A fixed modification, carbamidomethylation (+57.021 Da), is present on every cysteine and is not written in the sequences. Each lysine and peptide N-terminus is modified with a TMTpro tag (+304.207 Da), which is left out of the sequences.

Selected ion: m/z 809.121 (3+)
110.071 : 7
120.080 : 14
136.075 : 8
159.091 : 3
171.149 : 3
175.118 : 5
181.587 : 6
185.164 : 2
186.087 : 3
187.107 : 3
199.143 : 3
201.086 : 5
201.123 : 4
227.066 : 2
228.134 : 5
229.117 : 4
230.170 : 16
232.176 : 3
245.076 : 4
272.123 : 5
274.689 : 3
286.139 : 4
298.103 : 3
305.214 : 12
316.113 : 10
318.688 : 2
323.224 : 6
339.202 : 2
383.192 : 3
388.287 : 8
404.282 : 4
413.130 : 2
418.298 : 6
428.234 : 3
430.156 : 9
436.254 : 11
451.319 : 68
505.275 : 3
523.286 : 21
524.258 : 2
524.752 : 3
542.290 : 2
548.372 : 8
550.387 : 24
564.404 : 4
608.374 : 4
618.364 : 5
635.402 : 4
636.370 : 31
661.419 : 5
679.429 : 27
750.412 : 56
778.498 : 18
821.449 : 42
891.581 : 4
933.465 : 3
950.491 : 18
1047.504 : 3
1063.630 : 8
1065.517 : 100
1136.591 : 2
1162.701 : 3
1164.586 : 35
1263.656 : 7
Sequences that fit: {"MSINAEDVVVGDLVEVK": 0.99}
Elemental formula: C94[13C]14H183N21[15N]4O34S | Theoretical neutral mass: 2424.3431 Da | Share of listed intensity explained: 81% | Cleavages seen: 15 of 16 | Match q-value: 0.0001 | From protein: Sodium/potassium-transporting ATPase subunit alpha-1 (Atp1a1, Q8VDN2) | Organism: Mus musculus | Measured neutral mass: 2424.341 Da | Stretches of unproven order: G11-D12
Marked peaks:
b7	1065.517
y1	451.319
b4	750.412
b5	821.449
b8	1164.586
b3	636.370
y3	679.429
y2	550.387
b2	523.286
y4	778.498
b6	950.491
intact tag	305.214
b1	436.254
internal-AED	316.113
internal-NAED	430.156
y7	1063.630
b9	1263.656
internal-VGD	272.123
b3-18	618.364
internal-AE	201.086
internal-IN	228.134
y3-18	661.419
internal-ED	245.076
internal-SI	201.123
y5	891.581
internal-GDL	286.139
a3	608.374
internal-DL	229.117
b6-17	933.465
internal-VV	199.143
b2-18	505.275
y8	1162.701
internal-NA	186.087
internal-VV-28	171.149
b7-18	1047.504
internal-AED-18	298.103
internal-ED-18	227.066
a8	1136.591

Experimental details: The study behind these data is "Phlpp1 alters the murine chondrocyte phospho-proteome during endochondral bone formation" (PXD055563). Taxon: Mus musculus. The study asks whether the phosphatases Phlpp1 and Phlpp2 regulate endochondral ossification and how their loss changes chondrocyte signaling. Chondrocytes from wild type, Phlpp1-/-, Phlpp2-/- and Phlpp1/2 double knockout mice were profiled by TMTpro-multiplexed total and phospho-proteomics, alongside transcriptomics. The sample: material: chondrocytes; extract: total protein (unenriched); fraction: 12. Digest: trypsin. Mass spectrometer used: Orbitrap Fusion Lumos.